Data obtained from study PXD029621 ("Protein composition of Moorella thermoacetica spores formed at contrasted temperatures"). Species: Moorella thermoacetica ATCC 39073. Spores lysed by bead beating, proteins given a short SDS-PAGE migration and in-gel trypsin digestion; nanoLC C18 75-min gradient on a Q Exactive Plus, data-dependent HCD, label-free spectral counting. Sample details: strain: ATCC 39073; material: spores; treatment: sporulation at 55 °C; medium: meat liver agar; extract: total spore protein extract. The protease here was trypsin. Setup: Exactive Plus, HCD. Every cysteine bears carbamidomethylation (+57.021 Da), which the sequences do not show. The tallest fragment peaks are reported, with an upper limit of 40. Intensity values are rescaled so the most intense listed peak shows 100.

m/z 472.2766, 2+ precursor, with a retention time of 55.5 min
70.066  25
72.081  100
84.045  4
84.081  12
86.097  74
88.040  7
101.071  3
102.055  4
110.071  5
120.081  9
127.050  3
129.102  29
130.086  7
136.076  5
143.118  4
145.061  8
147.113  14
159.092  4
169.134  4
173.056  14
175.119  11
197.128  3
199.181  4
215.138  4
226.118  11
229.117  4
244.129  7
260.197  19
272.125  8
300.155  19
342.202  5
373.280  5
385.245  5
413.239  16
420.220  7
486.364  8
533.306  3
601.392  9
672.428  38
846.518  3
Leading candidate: DGVADLIIK
Confidence in the match: 0.99
Modified residues: none | Elemental formula: C42H74N10O14 | Calculated monoisotopic mass: 942.5386 Da | Share of listed intensity explained: 77% | Cleavages seen: 7 of 8 | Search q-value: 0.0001 | Order taken from the database: D1-G2
Assignments:
72.081	immonium V
86.097	immonium L/I
672.428	y6
129.102	y1-H2O
300.155	int ADL
260.197	y2
413.239	int ADLI
147.113	y1
173.056	b2
84.081	immonium K-NH3
601.392	y5
486.364	y4
272.125	b3
145.061	a2
244.129	a3
130.086	y1-NH3
88.040	a1
373.280	y3
342.202	int DLI
229.117	int DL